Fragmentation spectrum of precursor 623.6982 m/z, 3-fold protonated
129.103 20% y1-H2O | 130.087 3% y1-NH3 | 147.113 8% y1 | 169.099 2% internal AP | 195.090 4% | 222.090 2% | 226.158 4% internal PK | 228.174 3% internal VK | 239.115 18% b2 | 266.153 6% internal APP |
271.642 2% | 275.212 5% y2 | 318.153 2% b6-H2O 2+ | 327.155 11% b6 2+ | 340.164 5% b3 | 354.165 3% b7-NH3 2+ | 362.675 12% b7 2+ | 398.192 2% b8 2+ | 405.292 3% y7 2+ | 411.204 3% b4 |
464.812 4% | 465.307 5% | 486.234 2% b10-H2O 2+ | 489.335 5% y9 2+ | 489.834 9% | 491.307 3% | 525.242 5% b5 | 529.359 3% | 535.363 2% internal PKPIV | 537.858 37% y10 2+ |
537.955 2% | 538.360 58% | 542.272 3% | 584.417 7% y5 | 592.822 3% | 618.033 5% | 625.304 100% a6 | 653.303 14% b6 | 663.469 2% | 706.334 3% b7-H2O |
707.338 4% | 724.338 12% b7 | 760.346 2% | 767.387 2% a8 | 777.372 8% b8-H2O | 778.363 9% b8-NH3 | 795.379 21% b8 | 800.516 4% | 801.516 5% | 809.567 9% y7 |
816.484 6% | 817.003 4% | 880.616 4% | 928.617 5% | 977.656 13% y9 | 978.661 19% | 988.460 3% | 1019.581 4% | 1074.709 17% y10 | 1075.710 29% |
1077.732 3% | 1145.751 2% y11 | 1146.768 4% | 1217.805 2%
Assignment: THTANQAAPPAPKPIVKK
Confidence: 0.99
Also possible: n/a
Mods: none
Chemical formula: C84H141N25O23
Theoretical neutral mass: 1868.0632 Da
Error: +5.1 ppm
Matched intensity: 65%
Bonds covered: 12 of 17
Protein match: Quinonprotein alcohol dehydrogenase-like superfamily (DEACI_2537, A0A8S0XXM2)
Taxon: Acididesulfobacillus acetoxydans
Neutral mass: 1868.073 Da
Residues whose order the peaks leave open: T1-H2, P10-A11, P12-K13, P14-V16

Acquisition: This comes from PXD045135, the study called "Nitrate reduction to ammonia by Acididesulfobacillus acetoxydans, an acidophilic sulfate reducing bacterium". Source species: Acididesulfobacillus acetoxydans. The sample: strain: DSM 29876; material: cells; medium: anoxic basal medium with glycerol and yeast extract; time: mid-exponential phase; treatment: sulfate as electron acceptor (20 mM sulfate). Digestion was done with trypsin. Precursors were fragmented using HCD; instrument: Orbitrap Exploris 480.